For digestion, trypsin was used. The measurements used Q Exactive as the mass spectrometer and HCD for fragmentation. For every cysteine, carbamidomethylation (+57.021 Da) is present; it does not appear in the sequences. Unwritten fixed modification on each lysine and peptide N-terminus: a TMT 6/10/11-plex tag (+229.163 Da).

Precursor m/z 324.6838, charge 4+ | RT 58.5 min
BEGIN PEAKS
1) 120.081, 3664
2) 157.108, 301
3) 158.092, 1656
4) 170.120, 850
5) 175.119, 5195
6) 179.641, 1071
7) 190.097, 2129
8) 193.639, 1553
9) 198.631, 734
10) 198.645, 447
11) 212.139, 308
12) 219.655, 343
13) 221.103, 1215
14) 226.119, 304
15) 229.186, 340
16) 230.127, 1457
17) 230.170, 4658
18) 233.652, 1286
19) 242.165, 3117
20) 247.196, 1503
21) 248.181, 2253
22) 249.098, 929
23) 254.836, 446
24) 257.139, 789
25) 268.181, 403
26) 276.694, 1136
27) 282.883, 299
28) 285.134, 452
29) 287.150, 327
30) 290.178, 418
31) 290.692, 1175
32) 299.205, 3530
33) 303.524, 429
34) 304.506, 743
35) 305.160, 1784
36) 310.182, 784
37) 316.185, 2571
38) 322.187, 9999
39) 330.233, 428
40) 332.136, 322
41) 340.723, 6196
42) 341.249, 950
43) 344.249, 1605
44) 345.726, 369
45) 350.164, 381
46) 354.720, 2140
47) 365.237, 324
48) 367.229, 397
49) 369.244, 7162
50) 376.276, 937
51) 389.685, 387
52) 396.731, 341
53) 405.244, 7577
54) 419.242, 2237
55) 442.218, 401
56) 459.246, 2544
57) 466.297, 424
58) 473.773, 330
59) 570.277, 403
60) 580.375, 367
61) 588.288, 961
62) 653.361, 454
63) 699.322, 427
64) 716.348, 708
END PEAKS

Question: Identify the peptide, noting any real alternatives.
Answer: RPPQEHFR
Chance of being right: 0.99

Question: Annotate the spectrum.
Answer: {"120.081": "F immonium", "157.108": "y(1)-H2O", "158.092": "y(1)-NH3", "175.119": "y(1)", "193.639": "b(1)++", "226.119": "int PQ", "230.127": "y(3)++", "230.170": "cleaved tag", "233.652": "b(2)-NH3++", "242.165": "b(2)++", "257.139": "int HF-CO", "285.134": "int HF", "290.692": "b(3)++", "305.160": "y(2)-NH3", "322.187": "y(2)", "350.164": "y(5)-NH3++", "354.720": "b(4)++", "419.242": "b(5)++", "442.218": "y(3)-NH3", "459.246": "y(3)", "466.297": "b(2)-NH3", "570.277": "y(4)-H2O", "580.375": "b(3)", "588.288": "y(4)", "699.322": "y(5)-NH3", "716.348": "y(5)"}

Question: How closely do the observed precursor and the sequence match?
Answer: Compared with the calculated m/z (324.6847), the error amounts to -2.8 ppm.

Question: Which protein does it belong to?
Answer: RNA-binding protein 12B (RBM12B, Q8IXT5), residues 725 to 732.

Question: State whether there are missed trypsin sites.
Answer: The peptide contains none.

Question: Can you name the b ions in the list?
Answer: b1, b2, b3, b4 and b5.